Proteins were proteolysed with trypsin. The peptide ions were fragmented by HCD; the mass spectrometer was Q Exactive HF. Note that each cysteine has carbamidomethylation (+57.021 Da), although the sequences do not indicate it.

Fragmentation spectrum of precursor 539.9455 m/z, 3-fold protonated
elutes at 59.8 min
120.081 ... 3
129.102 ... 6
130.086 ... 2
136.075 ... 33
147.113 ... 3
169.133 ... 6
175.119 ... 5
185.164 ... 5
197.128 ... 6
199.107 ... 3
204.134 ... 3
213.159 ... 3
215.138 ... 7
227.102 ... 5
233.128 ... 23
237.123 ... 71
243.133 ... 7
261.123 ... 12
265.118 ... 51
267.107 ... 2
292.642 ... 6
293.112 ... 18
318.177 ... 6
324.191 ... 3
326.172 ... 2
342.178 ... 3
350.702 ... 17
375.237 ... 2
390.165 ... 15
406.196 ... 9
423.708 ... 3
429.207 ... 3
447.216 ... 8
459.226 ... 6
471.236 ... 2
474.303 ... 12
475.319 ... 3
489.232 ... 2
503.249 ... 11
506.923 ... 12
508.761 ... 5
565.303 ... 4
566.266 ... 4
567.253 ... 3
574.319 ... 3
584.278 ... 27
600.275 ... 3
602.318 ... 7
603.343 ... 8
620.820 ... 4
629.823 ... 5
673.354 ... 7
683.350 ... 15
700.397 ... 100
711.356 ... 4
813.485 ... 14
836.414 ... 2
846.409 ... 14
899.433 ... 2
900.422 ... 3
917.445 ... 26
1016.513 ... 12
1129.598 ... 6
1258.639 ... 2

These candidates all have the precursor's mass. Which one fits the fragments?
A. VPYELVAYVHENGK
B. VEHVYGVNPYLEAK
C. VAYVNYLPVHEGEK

Candidate A: VPYELVAYVHENGK. b and y ions with a match: 22 for A, 2 for B and 1 for C.

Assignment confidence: 0.99
Ions assigned: y1 = 147.113, y2 = 204.134, y3 = 318.177, y4 = 447.216, y5 = 584.278, y5²⁺ = 292.642, y6 = 683.350, y6²⁺ = 342.178, y7 = 846.409, y7²⁺ = 423.708, y8 = 917.445, y8²⁺ = 459.226, y9 = 1016.513, y9²⁺ = 508.761, y10 = 1129.598, y10²⁺ = 565.303, y11 = 1258.639, y11²⁺ = 629.823, y12²⁺ = 711.356, y13³⁺ = 506.923, b2 = 197.128, b4 = 489.232, b5 = 602.318, y1-H2O = 129.102, y1-NH3 = 130.086, y4-H2O = 429.207, y5-H2O = 566.266, y5-NH3 = 567.253, y8-H2O = 899.433, y8-NH3 = 900.422, y11-H2O²⁺ = 620.820, a2 = 169.133, a5 = 574.319, internal PYE = 390.165, internal YEL = 406.196, internal AYVH = 471.236, internal PYEL = 503.249, internal PYELVA = 673.354, imm. Y = 136.075